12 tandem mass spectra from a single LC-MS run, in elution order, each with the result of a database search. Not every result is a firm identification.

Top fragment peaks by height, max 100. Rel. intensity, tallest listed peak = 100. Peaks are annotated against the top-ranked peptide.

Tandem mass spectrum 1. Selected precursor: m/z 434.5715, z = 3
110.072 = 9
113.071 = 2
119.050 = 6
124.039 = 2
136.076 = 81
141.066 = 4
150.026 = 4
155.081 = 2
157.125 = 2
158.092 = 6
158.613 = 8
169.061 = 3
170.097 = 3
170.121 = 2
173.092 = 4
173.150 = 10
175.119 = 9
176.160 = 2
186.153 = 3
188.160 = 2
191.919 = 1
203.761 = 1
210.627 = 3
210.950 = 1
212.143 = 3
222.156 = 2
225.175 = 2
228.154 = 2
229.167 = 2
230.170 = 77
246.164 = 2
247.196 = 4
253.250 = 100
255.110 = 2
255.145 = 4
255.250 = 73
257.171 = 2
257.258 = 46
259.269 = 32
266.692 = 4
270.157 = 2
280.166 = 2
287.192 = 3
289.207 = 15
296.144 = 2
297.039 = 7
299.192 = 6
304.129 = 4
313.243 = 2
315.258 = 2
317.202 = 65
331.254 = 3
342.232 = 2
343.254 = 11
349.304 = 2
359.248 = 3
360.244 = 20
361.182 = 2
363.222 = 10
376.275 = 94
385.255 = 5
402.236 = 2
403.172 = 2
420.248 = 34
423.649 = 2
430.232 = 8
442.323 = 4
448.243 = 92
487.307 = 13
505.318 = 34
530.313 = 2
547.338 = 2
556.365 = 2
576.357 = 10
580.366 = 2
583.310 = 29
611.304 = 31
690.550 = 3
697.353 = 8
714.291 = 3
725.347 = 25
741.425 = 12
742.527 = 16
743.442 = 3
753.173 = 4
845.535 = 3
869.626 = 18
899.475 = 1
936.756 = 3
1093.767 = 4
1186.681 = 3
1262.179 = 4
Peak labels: y1 376.275; y2 505.318; y3 576.357; b1 317.202; b2 448.243; b3 611.304; b4 725.347; y1-NH3 359.248; y2-H2O 487.307; y3-NH3 2+ 280.166; b2-H2O 430.232; a1 289.207; a2 420.248; a3 583.310; a4 697.353; imm(Y) 136.076; tag ion 230.170
Interpretation: (tmt)-SMYNAEK(tmt) picked at isotope +1, 99%

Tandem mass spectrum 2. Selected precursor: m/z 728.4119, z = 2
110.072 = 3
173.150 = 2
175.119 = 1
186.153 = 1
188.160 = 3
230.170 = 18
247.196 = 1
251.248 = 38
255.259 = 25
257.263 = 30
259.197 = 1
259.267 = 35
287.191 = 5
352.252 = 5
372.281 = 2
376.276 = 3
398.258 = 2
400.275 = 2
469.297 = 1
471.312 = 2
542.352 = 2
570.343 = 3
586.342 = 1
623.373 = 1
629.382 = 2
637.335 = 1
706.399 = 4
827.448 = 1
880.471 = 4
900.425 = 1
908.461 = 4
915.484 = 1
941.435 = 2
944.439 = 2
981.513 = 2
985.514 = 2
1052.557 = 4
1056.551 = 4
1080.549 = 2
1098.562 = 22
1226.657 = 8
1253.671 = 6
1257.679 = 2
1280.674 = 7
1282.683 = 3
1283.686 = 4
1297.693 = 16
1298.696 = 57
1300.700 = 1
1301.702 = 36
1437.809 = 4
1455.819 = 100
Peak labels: y1 376.276; y6 827.448; y8 985.514; y9 1056.551; b1 287.191; b2 400.275; b3 471.312; b4 542.352; b5 629.382; b8 908.461; b10 1080.549; a1 259.197; a2 372.281; a8 880.471; a10 1052.557; p 1455.819; tag ion 230.170
Interpretation: (tmt)-GLAASAGETAK(tmt) with a sodium ion in place of a proton (+21.982 Da); the site is not settled, 40% / none of these, 60%

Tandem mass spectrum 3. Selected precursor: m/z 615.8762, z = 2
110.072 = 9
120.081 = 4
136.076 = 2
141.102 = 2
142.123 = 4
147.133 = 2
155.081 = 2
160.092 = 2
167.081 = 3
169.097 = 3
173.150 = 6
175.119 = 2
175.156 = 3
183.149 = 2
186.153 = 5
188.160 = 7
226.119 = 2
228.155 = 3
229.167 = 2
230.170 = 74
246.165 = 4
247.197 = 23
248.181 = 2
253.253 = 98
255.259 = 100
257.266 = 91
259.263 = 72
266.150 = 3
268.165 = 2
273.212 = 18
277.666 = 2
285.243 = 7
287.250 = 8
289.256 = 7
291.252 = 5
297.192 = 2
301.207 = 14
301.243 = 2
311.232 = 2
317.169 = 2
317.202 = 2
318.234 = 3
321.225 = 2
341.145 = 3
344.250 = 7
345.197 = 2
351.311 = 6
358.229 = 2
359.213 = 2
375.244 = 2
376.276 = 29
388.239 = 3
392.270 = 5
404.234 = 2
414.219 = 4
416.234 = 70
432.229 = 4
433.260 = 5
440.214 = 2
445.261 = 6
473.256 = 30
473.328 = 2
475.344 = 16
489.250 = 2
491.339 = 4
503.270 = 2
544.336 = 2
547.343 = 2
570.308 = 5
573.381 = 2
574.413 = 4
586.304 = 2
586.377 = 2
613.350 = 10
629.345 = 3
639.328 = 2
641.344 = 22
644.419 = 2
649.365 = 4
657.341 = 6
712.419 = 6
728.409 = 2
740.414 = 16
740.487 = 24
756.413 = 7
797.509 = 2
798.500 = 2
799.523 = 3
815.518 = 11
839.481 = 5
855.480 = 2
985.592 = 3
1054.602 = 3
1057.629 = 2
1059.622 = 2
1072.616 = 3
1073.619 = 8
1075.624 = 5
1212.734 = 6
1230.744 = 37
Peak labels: y1 376.276; y2 475.344; y3 574.413; y6 815.518; b1 301.207; b2 416.234; b3 473.256; b4 586.304; b5 657.341; b6 756.413; b7 855.480; y6-NH3 798.500; b5-H2O 639.328; a1 273.212; a2 388.239; a3 445.261; a5 629.345; a6 728.409; p 1230.744; tag ion 230.170
Interpretation: (tmt)-ADGP(ox)AVVK(tmt), 65% / none of these, 35%

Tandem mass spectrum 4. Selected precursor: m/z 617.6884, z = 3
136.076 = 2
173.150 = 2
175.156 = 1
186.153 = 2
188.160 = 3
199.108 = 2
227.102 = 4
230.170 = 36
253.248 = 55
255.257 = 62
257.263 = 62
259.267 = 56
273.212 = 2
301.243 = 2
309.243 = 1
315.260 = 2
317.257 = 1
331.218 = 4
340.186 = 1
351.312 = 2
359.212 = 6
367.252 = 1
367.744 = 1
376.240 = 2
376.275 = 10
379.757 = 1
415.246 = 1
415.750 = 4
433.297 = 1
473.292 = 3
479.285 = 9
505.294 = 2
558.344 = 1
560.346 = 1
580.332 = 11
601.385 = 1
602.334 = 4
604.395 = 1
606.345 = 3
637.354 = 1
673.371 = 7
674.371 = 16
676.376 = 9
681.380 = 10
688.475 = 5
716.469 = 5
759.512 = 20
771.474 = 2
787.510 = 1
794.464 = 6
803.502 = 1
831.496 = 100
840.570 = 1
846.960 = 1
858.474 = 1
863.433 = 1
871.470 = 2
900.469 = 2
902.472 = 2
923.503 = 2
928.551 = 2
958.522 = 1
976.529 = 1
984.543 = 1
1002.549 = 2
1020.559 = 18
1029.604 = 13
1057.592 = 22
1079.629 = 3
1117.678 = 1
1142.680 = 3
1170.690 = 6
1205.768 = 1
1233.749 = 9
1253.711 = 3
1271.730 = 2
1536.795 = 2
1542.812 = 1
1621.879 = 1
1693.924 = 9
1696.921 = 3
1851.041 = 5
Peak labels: y1 376.275; y2 479.285; y3 580.332; y4 681.380; y5 794.464; y6 923.503; y7 1020.559; b1 359.212; b2 716.469; b3 831.496; b4 928.551; b5 1057.592; b7 1271.730; y7-H2O 1002.549; b7-H2O 1253.711; a1 331.218; a2 688.475; a3 803.502; a5 1029.604; p 1851.041; internal PEL 340.186; tag ion 230.170
Interpretation: [+229.1629]-EK[+229.1629]DPELTTCK[+229.1629], 90%

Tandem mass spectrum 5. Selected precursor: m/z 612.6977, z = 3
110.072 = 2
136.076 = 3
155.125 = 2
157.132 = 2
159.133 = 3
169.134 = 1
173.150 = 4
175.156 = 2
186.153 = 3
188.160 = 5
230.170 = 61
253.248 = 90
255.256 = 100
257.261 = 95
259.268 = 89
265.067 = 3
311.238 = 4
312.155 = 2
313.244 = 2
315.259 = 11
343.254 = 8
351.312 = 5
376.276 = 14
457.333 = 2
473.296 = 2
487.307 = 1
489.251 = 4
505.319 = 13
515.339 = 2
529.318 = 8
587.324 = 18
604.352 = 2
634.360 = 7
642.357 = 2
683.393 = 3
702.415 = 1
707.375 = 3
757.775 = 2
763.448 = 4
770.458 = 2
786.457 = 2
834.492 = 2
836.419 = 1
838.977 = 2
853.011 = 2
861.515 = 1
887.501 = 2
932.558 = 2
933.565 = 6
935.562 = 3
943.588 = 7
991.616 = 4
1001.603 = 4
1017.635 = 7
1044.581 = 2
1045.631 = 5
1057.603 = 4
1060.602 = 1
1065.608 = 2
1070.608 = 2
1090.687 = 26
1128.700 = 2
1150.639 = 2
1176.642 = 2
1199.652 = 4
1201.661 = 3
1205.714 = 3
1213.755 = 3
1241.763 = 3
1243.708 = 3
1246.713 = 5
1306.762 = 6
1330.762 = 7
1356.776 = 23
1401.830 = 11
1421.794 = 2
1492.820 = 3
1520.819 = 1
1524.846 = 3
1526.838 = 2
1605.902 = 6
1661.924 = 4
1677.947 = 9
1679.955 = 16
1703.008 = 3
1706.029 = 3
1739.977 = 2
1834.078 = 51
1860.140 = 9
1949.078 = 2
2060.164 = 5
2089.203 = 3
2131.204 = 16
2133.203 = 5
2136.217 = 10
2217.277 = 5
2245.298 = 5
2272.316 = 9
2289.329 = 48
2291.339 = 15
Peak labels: y1 376.276; y2 505.319; y4 707.375; y5 836.419; y7 1306.762; y8 1421.794; y9 1492.820; b1 343.254; b3 529.318; b6 1128.700; b8 1330.762; y2-H2O 487.307; a1 315.259; tag ion 230.170
Interpretation: (tmt)-LADK(tmt)LESDEK(tmt) picked at isotope +1, 90%

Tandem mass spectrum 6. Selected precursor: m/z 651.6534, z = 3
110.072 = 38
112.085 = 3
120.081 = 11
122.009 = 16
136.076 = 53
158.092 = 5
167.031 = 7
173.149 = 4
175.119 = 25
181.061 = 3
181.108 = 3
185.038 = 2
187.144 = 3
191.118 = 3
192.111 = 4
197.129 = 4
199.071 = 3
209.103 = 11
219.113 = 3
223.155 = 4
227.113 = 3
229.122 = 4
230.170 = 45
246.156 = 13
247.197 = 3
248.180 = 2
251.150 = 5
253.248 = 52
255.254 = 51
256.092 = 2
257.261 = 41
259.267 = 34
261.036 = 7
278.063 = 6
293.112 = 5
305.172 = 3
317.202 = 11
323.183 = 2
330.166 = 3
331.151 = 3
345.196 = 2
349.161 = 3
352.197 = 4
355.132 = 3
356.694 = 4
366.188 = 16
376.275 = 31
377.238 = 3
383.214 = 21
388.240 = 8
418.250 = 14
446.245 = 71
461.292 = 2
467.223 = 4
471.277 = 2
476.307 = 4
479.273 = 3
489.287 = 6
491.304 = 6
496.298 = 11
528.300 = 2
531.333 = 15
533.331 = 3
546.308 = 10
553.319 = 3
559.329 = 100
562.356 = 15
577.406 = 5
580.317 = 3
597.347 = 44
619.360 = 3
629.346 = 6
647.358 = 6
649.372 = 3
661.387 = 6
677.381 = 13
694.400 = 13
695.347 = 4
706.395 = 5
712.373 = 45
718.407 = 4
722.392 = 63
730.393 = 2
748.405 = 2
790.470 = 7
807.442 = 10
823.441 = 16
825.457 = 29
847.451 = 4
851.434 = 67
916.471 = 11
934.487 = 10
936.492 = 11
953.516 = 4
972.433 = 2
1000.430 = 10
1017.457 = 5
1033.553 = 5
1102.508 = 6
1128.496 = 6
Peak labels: y1 175.119; y2 246.156; y3 383.214; y3 2+ 192.111; y4 496.298; y5 597.347; y6 712.373; y6 2+ 356.694; y7 825.457; y8 953.516; y9 1102.508; b1 317.202; b2 446.245; b3 559.329; b4 722.392; b5 851.434; b6 1000.430; b7 1128.496; y1-NH3 158.092; y3-NH3 366.188; y4-NH3 479.273; y5-NH3 580.317; y6-NH3 695.347; y7-H2O 807.442; y8-NH3 936.492; a2 418.250; a3 531.333; a4 694.400; a5 823.441; a6 972.433; internal HA-CO 181.108; internal HA 209.103; internal IH-CO 223.155; internal IH 251.150; internal C[+45.9877]Q 278.063; internal YE 293.112; internal LDT 330.166; internal TIH 352.197; internal DTIH 467.223; imm(H) 110.072; imm(R-NH3) 112.085; imm(Y) 136.076; tag ion 230.170
Interpretation: [+229.1629]-SELYEC[+45.9877]QLDTIHAR, 90%

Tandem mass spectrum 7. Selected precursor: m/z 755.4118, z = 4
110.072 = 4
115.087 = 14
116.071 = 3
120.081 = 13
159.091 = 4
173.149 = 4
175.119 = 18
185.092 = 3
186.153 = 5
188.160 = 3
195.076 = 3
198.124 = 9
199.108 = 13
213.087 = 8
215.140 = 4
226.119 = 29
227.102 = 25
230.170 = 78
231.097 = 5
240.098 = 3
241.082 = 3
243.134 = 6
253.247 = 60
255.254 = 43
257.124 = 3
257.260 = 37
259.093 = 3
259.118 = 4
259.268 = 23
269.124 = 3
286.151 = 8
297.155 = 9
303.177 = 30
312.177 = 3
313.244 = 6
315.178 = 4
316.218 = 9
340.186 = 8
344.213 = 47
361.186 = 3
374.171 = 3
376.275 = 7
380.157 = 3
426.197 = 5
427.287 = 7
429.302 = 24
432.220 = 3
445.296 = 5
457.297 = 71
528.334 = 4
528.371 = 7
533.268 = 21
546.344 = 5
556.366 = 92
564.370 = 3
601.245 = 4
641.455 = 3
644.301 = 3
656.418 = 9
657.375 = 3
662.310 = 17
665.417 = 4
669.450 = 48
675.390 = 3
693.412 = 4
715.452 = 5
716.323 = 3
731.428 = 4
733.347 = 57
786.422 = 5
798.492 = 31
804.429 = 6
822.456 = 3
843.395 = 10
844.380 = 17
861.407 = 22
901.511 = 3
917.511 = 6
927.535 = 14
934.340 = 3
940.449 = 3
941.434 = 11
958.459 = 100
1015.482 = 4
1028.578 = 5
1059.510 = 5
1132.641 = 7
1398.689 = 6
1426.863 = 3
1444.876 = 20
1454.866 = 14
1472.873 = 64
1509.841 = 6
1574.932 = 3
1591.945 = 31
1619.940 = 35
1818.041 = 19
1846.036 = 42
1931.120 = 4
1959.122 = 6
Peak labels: y1 175.119; y2 303.177; y3 432.220; y4 533.268; y5 662.310; y6 733.347; y7 861.407; y8 958.459; y9 1059.510; y12 1398.689; b1 344.213; b2 457.297; b3 556.366; b4 669.450; b5 798.492; b6 927.535; b7 1028.578; b9 1472.873; b10 1619.940; b12 1846.036; b13 1959.122; y2-NH3 286.151; y5-H2O 644.301; y6-NH3 716.323; y7-H2O 843.395; y7-NH3 844.380; y8-H2O 940.449; y8-NH3 941.434; b9-H2O 1454.866; a1 316.218; a2 429.302; a3 528.371; a4 641.455; a9 1444.876; a10 1591.945; a12 1818.041; a13 1931.120; internal PQ-CO 198.124; internal TP 199.108; internal ET-H2O 213.087; internal LT 215.140; internal PQ 226.119; internal PE 227.102; internal ET 231.097; internal EE-H2O 241.082; internal IE 243.134; internal EE 259.093; internal PQA 297.155; internal PEL 340.186; internal FPE 374.171; internal PQAE 426.197; internal SK(tmt)-H2O 427.287; internal SK(tmt) 445.296; internal TSK(tmt)-H2O 528.334; internal TSK(tmt) 546.344; internal ETSK(tmt) 675.390; internal TSK(tmt)F 693.412; internal K(tmt)FPE 731.428; imm(F) 120.081; tag ion 230.170
Interpretation: (tmt)-NIVIEETSK(tmt)FPELTPQAETEQR picked at isotope +1, 99%

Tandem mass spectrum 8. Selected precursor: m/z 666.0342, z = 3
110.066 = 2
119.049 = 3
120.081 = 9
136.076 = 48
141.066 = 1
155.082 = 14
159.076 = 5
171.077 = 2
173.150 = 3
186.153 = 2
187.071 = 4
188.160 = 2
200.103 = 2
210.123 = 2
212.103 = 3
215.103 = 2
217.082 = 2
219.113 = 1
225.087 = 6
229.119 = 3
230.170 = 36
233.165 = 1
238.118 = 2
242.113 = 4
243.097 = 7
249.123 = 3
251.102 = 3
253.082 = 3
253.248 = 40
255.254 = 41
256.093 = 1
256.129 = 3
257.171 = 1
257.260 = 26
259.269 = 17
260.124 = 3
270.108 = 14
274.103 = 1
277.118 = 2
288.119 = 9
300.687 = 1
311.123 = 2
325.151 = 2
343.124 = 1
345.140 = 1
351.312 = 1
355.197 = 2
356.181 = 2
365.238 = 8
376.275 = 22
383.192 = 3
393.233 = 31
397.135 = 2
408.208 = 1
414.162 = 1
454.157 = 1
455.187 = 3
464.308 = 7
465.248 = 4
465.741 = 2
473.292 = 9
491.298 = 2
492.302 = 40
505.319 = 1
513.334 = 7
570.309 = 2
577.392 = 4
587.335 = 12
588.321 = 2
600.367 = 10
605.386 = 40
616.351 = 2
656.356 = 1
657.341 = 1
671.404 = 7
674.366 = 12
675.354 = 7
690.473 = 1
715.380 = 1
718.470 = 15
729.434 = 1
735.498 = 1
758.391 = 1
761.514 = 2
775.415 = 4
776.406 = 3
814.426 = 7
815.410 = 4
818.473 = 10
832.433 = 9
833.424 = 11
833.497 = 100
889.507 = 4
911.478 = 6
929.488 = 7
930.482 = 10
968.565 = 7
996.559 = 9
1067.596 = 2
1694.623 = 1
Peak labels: y1 376.275; y2 473.292; y3 587.335; y4 674.366; y5 775.415; y6 832.433; y7 929.488; y7 2+ 465.248; b1 393.233; b2 492.302; b3 605.386; b4 718.470; b5 833.497; b6 996.559; b7 1067.596; y3-NH3 570.309; y4-H2O 656.356; y4-NH3 657.341; y5-NH3 758.391; y6-H2O 814.426; y6-NH3 815.410; y6-NH3 2+ 408.208; y7-H2O 911.478; a1 365.238; a2 464.308; a3 577.392; a4 690.473; a6 968.565; internal GT-H2O 141.066; internal PG 155.082; internal GT 159.076; internal LD 229.119; internal PGT-H2O 238.118; internal PGT 256.129; imm(Y) 136.076; tag ion 230.170
Interpretation: (tmt)-YVLLDYAPGTSND(-h2o)K(tmt), 85% / none of these, 15%

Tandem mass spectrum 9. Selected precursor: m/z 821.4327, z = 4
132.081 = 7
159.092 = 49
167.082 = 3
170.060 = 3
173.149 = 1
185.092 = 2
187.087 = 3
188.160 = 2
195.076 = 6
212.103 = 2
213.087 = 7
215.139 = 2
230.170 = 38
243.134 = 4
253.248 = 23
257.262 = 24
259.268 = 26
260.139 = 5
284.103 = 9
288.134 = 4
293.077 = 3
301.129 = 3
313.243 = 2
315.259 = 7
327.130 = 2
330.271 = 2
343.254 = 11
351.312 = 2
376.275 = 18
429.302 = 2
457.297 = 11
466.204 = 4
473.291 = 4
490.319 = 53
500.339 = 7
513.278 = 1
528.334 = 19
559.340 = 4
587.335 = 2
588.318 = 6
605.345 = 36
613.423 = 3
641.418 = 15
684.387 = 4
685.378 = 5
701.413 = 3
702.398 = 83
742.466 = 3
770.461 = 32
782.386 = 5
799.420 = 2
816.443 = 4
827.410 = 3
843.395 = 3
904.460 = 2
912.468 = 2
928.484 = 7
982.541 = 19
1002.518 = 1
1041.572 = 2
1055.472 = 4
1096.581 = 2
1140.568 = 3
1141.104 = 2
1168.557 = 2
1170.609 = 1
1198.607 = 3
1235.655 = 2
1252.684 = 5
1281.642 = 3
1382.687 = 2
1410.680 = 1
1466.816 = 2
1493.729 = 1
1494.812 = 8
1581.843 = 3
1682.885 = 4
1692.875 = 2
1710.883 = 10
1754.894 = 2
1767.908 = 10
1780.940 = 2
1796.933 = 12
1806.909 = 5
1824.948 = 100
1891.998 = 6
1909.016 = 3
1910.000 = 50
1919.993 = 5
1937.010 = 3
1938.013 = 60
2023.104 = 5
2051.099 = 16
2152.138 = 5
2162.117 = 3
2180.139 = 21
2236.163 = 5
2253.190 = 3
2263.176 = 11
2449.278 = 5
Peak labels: y1 376.275; y2 490.319; y3 605.345; y4 702.398; y5 816.443; y6 1002.518; b1 343.254; b2 457.297; b3 528.334; b4 641.418; b5 770.461; b7 982.541; b8 1096.581; b9 1252.684; b11 1494.812; b12 1581.843; b13 1710.883; b14 1767.908; b16 1938.013; b17 2051.099; b18 2180.139; b19 2+ 1141.104; y2-NH3 473.291; y3-H2O 587.335; y3-NH3 588.318; y4-H2O 684.387; y4-NH3 685.378; y5-NH3 799.420; b9-NH3 1235.655; b13-H2O 1692.875; b15-H2O 1806.909; b15-NH3 2+ 904.460; b16-H2O 1919.993; b18-H2O 2162.117; b19-H2O 2263.176; a1 315.259; a2 429.302; a3 500.339; a4 613.423; a5 742.466; a11 1466.816; a13 1682.885; a17 2023.104; a18 2152.138; internal PD-CO 185.092; internal NP 212.103; internal PD 213.087; internal LE-CO 215.139; internal LE 243.134; internal TW-CO 260.139; internal TW 288.134; internal WN 301.129; internal PDN 327.130; internal NRIE 513.278; imm(W) 159.092; tag ion 230.170
Interpretation: (tmt)-LNALEPDNRIESEGGLIETWNPN(deam)NK(tmt), 99%

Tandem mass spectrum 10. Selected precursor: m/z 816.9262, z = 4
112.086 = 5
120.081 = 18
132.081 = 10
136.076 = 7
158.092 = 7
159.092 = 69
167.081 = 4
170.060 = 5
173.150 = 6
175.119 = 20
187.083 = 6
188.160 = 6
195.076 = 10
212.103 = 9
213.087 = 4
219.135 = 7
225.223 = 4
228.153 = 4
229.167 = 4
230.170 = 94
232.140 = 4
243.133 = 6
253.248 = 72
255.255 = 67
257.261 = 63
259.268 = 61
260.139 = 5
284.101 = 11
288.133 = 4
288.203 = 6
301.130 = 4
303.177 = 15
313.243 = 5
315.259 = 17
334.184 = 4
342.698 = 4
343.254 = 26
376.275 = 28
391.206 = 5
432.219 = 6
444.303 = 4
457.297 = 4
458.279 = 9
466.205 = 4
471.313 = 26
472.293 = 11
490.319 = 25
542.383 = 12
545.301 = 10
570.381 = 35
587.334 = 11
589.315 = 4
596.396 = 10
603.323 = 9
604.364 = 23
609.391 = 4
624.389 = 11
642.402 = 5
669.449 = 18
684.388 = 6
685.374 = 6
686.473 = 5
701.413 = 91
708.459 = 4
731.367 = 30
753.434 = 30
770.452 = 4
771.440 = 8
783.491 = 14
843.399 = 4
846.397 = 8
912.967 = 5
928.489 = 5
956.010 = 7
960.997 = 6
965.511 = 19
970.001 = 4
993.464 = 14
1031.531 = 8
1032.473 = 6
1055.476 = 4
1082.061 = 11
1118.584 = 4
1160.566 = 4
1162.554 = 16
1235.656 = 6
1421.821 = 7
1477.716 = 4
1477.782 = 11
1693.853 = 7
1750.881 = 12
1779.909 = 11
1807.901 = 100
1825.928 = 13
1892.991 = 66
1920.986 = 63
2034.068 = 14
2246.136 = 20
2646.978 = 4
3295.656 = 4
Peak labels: nothing assigned
Interpretation: unassigned

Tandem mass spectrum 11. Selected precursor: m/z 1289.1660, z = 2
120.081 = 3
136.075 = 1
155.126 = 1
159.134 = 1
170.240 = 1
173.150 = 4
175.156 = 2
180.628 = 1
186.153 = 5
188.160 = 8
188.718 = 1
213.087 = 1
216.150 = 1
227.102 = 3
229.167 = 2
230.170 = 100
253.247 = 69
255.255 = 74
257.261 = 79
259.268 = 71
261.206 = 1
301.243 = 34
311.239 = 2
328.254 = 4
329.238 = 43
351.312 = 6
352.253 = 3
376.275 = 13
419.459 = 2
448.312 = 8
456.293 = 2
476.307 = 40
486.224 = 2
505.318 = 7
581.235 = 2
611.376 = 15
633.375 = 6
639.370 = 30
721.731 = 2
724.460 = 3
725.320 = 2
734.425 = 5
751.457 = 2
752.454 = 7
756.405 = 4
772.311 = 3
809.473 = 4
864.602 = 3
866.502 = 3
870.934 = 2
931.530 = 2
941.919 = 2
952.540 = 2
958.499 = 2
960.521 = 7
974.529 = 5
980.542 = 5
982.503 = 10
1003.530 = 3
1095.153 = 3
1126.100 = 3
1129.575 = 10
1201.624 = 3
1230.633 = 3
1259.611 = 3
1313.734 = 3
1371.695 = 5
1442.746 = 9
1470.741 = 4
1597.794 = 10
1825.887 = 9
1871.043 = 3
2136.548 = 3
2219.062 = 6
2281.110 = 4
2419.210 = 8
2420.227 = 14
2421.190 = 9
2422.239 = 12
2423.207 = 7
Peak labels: y1 376.275; y2 505.318; y3 633.375; y4 734.425; y6 982.503; y7 1129.575; y9 1371.695; y11 1597.794; y14 1825.887; b1 329.238; b2 476.307; b3 639.370; b4 752.454; b5 809.473; b6 866.502; b7 980.542; a1 301.243; a2 448.312; a3 611.376; a4 724.460; a7 952.540; imm(F) 120.081; imm(Y) 136.075; tag ion 230.170
Interpretation: (tmt)-VFYLGGNPEIEFPETQEK(tmt) with a sodium ion in place of a proton (+21.982 Da) (unlocalised), 90%

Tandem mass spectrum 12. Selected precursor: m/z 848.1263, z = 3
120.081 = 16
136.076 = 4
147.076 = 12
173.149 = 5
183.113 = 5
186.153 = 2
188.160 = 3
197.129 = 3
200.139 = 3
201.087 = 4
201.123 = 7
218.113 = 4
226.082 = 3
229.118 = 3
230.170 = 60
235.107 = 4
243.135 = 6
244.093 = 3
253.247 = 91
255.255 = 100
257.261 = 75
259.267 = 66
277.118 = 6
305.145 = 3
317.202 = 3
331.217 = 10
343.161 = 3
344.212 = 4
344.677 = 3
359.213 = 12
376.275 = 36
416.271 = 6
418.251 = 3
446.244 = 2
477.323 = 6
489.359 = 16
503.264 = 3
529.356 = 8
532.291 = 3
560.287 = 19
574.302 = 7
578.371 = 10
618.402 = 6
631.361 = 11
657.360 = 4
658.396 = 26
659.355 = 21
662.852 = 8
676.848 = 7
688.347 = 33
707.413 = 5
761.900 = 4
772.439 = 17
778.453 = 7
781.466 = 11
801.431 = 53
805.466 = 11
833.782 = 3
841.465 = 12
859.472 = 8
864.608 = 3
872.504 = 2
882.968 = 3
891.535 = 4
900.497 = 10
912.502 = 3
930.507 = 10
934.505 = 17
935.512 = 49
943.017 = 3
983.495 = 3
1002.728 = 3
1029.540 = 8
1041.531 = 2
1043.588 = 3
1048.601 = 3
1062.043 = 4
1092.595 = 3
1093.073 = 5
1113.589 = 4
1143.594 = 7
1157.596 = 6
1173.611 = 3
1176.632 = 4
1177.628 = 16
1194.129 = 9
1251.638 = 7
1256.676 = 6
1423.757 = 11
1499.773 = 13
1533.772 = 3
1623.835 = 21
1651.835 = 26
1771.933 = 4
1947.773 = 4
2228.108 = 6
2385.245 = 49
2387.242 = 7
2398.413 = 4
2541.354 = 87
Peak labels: y1 376.275; y2 489.359; y3 618.402; y4 781.466; b1 344.212; b3 574.302; b4 688.347; b5 801.431; b6 900.497; b7 1029.540; b9 1256.676; y11-H2O 1623.835; a6 872.504; p 2541.354; imm(F) 120.081; imm(Y) 136.076; tag ion 230.170
Interpretation: (tmt)-NTENLVENLLDFEYELK(tmt) picked at isotope +1, 99%

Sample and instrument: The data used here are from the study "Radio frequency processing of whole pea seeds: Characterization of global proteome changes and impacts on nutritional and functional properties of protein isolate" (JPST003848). Source species: Lathyrus oleraceus subsp. oleraceus. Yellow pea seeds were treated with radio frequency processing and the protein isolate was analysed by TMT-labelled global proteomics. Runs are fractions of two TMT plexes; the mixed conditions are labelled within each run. Conditions of this sample: material: seed protein isolate. Proteolysis was carried out with trypsin. Acquisition was done on Q Exactive.